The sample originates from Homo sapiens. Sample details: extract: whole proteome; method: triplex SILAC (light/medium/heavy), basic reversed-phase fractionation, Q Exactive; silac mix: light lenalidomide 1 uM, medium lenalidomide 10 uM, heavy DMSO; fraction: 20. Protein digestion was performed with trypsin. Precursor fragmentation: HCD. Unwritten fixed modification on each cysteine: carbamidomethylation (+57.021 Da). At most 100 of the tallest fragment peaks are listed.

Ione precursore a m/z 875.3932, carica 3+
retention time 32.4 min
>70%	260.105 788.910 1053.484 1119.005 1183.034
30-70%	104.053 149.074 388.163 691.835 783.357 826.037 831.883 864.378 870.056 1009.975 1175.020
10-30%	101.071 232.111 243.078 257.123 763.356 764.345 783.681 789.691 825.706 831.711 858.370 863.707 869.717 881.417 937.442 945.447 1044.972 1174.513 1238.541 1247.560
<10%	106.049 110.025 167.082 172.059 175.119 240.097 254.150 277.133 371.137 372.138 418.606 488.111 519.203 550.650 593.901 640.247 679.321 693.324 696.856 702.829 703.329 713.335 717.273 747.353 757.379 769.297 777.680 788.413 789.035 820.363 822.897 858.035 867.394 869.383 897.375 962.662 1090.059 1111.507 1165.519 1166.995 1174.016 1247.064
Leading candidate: MQQMSEQVHTLREEKECSMSR
Assignment confidence: very high, 99%
Other candidates: none
Mods: only the fixed ones; Molecular formula: C103H174N34O38S4; Calculated mass: 2623.1611 Da; Source protein: Golgin subfamily A member 2 (GOLGA2, Q08379); Protein positions: 411-431; Organism: Homo sapiens
Interpreted peaks: 175.119 [y1+] | 640.247 [y5+] | 769.297 [y6+] | 763.356 [y12++] | 831.883 [y13++] | 881.417 [y14++] | 945.447 [y15++] | 1009.975 [y16++] | 1053.484 [y17++] | 1119.005 [y18++] | 1183.034 [y19++] | 1247.064 [y20++] | 831.711 [y20+++] | 260.105 [b2+] | 388.163 [b3+] | 519.203 [b4+] | 1044.972 [y17-NH3++] | 1174.513 [y19-NH3++] | 1238.541 [y20-NH3++] | 243.078 [b2-NH3+] | 371.137 [b3-NH3+] | 717.273 [b6-H2O+] | 232.111 [a2+] | 869.383 [p-H2O+++] | 869.717 [p-NH3+++] | 257.123 [int(QQ)] | 101.071 [imm Q] | 104.053 [imm M] | 870.056 [p-NH3+++ M+1] | 1175.020 [y19-NH3++ M+1]